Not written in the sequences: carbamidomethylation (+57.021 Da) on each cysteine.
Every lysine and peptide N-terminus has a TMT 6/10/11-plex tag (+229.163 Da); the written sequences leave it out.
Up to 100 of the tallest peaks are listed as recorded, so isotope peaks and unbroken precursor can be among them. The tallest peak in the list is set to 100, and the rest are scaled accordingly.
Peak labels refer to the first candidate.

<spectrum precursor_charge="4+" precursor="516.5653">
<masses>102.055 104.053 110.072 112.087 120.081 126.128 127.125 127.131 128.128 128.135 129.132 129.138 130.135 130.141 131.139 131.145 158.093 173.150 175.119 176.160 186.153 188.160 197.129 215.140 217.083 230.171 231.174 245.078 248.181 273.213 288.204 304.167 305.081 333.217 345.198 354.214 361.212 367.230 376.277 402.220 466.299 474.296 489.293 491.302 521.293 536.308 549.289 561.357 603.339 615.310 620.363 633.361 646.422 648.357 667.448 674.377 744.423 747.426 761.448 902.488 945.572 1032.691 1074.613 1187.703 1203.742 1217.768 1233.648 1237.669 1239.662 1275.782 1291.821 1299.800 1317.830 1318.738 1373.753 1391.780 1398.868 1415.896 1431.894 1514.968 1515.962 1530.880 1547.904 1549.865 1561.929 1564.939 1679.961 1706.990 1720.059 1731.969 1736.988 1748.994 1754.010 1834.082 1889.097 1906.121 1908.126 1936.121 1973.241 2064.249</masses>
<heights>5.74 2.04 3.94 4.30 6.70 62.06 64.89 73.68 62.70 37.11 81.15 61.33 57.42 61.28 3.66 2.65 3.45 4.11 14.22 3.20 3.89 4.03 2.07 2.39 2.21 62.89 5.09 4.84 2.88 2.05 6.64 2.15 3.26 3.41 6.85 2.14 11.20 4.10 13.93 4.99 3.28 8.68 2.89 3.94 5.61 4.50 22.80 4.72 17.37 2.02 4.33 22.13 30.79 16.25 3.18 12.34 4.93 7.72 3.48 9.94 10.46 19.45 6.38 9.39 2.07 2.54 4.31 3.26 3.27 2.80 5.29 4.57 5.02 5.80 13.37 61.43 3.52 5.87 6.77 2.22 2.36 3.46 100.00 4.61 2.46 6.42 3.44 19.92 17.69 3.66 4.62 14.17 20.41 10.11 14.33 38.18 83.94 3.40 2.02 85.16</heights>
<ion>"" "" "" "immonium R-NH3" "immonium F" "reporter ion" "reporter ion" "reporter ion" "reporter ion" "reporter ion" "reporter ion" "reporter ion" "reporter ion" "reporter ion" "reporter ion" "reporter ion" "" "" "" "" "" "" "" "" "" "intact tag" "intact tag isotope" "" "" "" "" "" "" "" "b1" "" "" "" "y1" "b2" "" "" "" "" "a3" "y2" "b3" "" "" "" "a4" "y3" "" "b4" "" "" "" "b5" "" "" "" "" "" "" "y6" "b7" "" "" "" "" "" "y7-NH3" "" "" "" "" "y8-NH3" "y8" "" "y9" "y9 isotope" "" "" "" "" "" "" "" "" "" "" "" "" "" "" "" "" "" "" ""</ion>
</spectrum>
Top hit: N(+0.98)GFVVLKGRPCK [90%]
Chemical formula: C85[13C]12H162N21[15N]3O22S; Precursor error: -0.4 ppm; Bond coverage: 10 of 11; Stretches of unproven order: G8-R9

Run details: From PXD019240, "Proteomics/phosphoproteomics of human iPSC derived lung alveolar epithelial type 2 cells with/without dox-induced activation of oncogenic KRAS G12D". The sample was obtained from Homo sapiens. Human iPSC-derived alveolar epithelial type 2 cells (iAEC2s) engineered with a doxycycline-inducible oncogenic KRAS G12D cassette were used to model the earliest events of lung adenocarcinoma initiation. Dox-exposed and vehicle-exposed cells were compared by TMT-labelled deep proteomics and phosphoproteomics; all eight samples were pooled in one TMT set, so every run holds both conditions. The sample: strain: iPSC line with NKX2-1 GFP and SFTPC tdTomato reporters; material: iPSC-derived alveolar epithelial type 2 cells; genotype: doxycycline-inducible KRAS G12D in AAVS1; extract: whole proteome; tmt mix: doxycycline vs vehicle. Proteolytic enzyme: trypsin. Spectra were acquired on Q Exactive HF-X. Fragment m/z values are singly charged equivalents where a charge could be assigned, and as recorded otherwise.